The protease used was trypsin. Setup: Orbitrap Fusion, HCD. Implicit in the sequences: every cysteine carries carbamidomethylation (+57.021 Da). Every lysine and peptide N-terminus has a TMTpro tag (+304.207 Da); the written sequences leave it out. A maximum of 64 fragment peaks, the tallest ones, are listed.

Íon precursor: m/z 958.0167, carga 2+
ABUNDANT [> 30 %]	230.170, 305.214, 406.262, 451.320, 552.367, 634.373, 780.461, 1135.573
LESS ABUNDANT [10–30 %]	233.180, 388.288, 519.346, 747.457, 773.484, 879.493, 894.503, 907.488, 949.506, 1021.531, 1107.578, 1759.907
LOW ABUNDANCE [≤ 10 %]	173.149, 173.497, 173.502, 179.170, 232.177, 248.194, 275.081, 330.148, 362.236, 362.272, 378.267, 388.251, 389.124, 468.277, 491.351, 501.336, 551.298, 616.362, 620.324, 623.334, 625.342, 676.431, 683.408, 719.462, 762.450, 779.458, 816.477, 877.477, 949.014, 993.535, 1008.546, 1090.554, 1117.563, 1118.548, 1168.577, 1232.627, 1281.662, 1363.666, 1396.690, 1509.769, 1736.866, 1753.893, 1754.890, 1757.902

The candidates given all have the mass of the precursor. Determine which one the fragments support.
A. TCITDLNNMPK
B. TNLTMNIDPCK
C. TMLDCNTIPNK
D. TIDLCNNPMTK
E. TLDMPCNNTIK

D; TIDLCNNPMTK. Ion types: b and y; matched: 5 for A, 3 for B, 3 for C, 19 for D and 7 for E.

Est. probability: 99%
Annotated peaks: y1 (451.320), y2 (552.367), y3 (683.408), y4 (780.461), y5 (894.503), y6 (1008.546), y7 (1168.577), y8 (1281.662), y9 (1396.690), y10 (1509.769), b1 (406.262), b2 (519.346), b3 (634.373), b4 (747.457), b5 (907.488), b6 (1021.531), b7 (1135.573), b8 (1232.627), b9 (1363.666), y4-H2O (762.450), y5-NH3 (877.477), b2-H2O (501.336), b3-H2O (616.362), b7-H2O (1117.563), b7-NH3 (1118.548), a1 (378.267), a2 (491.351), a4 (719.462), a5 (879.493), a6 (993.535), a7 (1107.578), prec-H2O^2 (949.014), prec-NH3^2 (949.506), int. CN (275.081), int. PMT (330.148), int. CNN (389.124), cleaved tag (305.214)